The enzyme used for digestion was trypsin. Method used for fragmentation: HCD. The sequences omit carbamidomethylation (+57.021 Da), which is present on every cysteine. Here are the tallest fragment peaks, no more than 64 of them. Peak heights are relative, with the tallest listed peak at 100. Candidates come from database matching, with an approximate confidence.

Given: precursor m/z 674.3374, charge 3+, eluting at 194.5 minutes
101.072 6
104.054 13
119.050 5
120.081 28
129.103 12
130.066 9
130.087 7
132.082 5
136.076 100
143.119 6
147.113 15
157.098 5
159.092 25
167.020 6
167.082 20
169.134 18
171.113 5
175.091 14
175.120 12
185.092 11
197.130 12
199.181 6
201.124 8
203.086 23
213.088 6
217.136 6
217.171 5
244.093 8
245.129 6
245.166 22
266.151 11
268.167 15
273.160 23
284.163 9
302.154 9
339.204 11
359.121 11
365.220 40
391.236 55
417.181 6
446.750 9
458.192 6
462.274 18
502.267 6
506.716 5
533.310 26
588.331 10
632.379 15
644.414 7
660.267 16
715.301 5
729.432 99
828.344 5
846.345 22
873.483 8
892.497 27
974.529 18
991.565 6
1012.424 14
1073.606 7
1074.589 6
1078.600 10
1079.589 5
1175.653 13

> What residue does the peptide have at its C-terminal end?
K = lysine.

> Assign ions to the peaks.
101.072 imm Q, 104.054 imm M, 120.081 imm F, 129.103 y1-H2O, 130.087 y1-NH3, 136.076 imm Y, 143.119 int. AV-CO, 147.113 y1, 157.098 int. PS-CO, 159.092 imm W, 167.082 int. PS-H2O, 169.134 int. PV-CO, 171.113 int. AV, 175.091 a2, 185.092 int. PS, 197.130 int. PV, 203.086 b2, 217.136 int. PF-CO, 244.093 int. DQ, 245.129 int. PF, 266.151 int. PSV-H2O, 268.167 int. PVA, 284.163 int. PSV, 302.154 b3, 339.204 int. PVAA, 359.121 int. DQD, 365.220 y7^2+, 391.236 y3, 417.181 b4, 446.750 y8^2+, 458.192 int. VDQD, 462.274 y4, 533.310 y5, 588.331 y11^2+, 632.379 y6, 660.267 b6, 729.432 y7, 828.344 b7-H2O, 846.345 b7, 892.497 y8, 991.565 y9, 1012.424 b9-H2O, 1078.600 y10, 1175.653 y11

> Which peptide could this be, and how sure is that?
{"MAVDQDWPSVYPVAAPFK": "99%"}

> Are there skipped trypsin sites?
No.

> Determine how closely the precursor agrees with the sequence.
Theoretical m/z = 674.3328, thus error = +6.9 ppm.